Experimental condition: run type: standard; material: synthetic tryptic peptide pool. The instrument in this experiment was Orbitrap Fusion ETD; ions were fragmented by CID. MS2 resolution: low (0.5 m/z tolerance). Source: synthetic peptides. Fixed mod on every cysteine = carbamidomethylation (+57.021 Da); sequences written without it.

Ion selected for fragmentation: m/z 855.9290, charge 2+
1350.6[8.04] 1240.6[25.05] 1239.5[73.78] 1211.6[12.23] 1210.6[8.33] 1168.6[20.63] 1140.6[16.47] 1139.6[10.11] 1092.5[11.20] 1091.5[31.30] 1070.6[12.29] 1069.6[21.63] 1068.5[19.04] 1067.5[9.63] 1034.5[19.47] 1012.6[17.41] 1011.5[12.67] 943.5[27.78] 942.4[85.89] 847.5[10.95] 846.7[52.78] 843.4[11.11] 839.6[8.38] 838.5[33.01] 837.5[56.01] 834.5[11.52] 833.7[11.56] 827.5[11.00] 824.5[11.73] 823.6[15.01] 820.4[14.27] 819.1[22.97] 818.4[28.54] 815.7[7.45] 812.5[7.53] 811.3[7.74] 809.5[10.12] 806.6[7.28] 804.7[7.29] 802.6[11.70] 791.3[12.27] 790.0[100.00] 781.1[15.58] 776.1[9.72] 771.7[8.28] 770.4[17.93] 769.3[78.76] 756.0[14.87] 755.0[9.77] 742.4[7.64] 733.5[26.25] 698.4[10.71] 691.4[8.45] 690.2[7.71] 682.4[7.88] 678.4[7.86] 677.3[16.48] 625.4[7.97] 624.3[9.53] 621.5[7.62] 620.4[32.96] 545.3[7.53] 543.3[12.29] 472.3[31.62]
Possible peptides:
  SHPQGLGPPAPEAPELGG | secure, 99%
Modified residues: none | Elemental formula: C75H115N21O25 | Precursor error: +3.6 ppm | Matched intensity: 56% | Backbone bonds with an ion: 6 of 17 | Neutral mass: 1709.843 Da | Order not shown by the fragments: S1-L6, P8-A10, P11-E12, P14-L16
Identified fragments:
1350.6[8.04] [none] 1240.6[25.05] [b13 13C] 1239.5[73.78] [b13] 1211.6[12.23] [a13] 1210.6[8.33] [none] 1168.6[20.63] [b12] 1140.6[16.47] [a12] 1139.6[10.11] [none] 1092.5[11.20] [y12 13C] 1091.5[31.30] [y12] 1070.6[12.29] [none] 1069.6[21.63] [none] 1068.5[19.04] [none] 1067.5[9.63] [none] 1034.5[19.47] [y11] 1012.6[17.41] [none] 1011.5[12.67] [a11] 943.5[27.78] [b10 13C] 942.4[85.89] [b10] 847.5[10.95] [none] 846.7[52.78] [precursor-H2O^2] 843.4[11.11] [a9] 839.6[8.38] [none] 838.5[33.01] [none] 837.5[56.01] [none] 834.5[11.52] [none] 833.7[11.56] [none] 827.5[11.00] [none] 824.5[11.73] [none] 823.6[15.01] [none] 820.4[14.27] [none] 819.1[22.97] [none] 818.4[28.54] [none] 815.7[7.45] [none] 812.5[7.53] [none] 811.3[7.74] [none] 809.5[10.12] [none] 806.6[7.28] [none] 804.7[7.29] [none] 802.6[11.70] [none] 791.3[12.27] [none] 790.0[100.00] [b16^2] 781.1[15.58] [none] 776.1[9.72] [none] 771.7[8.28] [none] 770.4[17.93] [y8 13C] 769.3[78.76] [y8] 756.0[14.87] [none] 755.0[9.77] [none] 742.4[7.64] [none] 733.5[26.25] [none] 698.4[10.71] [none] 691.4[8.45] [none] 690.2[7.71] [none] 682.4[7.88] [none] 678.4[7.86] [b7 13C] 677.3[16.48] [b7] 625.4[7.97] [none] 624.3[9.53] [none] 621.5[7.62] [b6 13C] 620.4[32.96] [b6] 545.3[7.53] [none] 543.3[12.29] [y6] 472.3[31.62] [y5]